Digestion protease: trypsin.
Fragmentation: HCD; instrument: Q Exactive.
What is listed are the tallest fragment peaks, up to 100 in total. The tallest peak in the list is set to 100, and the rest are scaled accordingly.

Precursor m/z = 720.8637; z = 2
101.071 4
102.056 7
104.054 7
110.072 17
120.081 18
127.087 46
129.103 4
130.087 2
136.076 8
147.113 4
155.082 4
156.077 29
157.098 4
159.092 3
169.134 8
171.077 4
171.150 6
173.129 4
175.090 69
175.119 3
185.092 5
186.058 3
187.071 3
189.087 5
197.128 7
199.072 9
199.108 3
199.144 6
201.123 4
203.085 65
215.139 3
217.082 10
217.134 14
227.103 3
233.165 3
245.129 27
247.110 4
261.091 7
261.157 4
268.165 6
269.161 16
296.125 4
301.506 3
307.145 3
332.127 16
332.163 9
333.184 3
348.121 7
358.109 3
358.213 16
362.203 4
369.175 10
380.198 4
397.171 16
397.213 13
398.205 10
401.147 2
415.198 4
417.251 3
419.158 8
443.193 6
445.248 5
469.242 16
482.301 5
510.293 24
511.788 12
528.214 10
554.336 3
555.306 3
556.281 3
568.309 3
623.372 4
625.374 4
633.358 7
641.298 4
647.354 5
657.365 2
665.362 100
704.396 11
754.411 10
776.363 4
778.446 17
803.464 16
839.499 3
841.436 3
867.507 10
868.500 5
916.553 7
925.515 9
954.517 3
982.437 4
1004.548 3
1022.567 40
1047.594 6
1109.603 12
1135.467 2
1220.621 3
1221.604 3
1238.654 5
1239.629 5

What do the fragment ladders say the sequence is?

Precursor m/z 720.8637, charge 2+, neutral mass 1439.713 Da.

y series read C-terminus first; origin at water plus a proton (19.018):
y1 156.077: +137.059 = H
y2 269.161: +113.084 = L/I
y3 398.205: +129.044 = E
y4 469.242: +71.037 = A
y5 568.309: +99.067 = V
y6 665.362: +97.053 = P
y7 778.446: +113.084 = L/I
y8 925.515: +147.069 = F
y9 1022.567: +97.052 = P
y10 1109.603: +87.036 = S
y11 1238.654: +129.051 = E
MH+ exceeds the last y ion by 202.07, corresponding to a gap (could be A + M, or D + S, in either order)

We read the b series from the N-terminus, starting from a proton (1.007):
b2 203.085: +202.078 = a gap (could be A + M, or D + S, or T + T, in either order)
b3 332.127: +129.042 = E
b4 419.158: +87.031 = S
b? 776.363: +357.205 = a gap of unknown composition

These singly charged ions give only part of the sequence: [gap 202.078]ESPFLPVAELH. L is written for L/I.

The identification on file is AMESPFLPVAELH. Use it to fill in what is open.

- AM: calculated 202.078, observed 202.078
The whole peptide comes to 1439.712 Da, against 1439.713 measured.

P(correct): 99%
Fragment matches: 102.06 -> Imm-E | 104.05 -> Imm-M | 110.07 -> Imm-H | 120.08 -> Imm-F | 156.08 -> y1 | 157.10 -> int. SP-CO | 169.13 -> int. PV-CO | 175.09 -> a2 | 185.09 -> int. SP | 189.09 -> int. ES-CO | 197.13 -> int. PV | 199.07 -> int. ES-H2O | 203.09 -> b2 | 217.08 -> int. ES | 217.13 -> int. PF-CO | 245.13 -> int. PF | 261.09 -> int. ME | 268.17 -> int. PVA | 269.16 -> y2 | 332.13 -> b3 | 332.16 -> int. SPF | 333.18 -> y6 2+ | 348.12 -> int. MES | 358.21 -> int. PFL | 380.20 -> y3-H2O | 398.21 -> y3 | 401.15 -> b4-H2O | 419.16 -> b4 | 445.25 -> int. SPFL | 469.24 -> y4 | 510.29 -> int. PVAEL | 511.79 -> y9 2+ | 554.34 -> int. PFLPV | 555.31 -> y10 2+ | 568.31 -> y5 | 625.37 -> int. PFLPVA | 647.35 -> y6-H2O | 665.36 -> y6 | 776.36 -> b7 | 778.45 -> y7 | 925.52 -> y8 | 1004.55 -> y9-H2O | 1022.57 -> y9 | 1109.60 -> y10 | 1220.62 -> y11-H2O | 1238.65 -> y11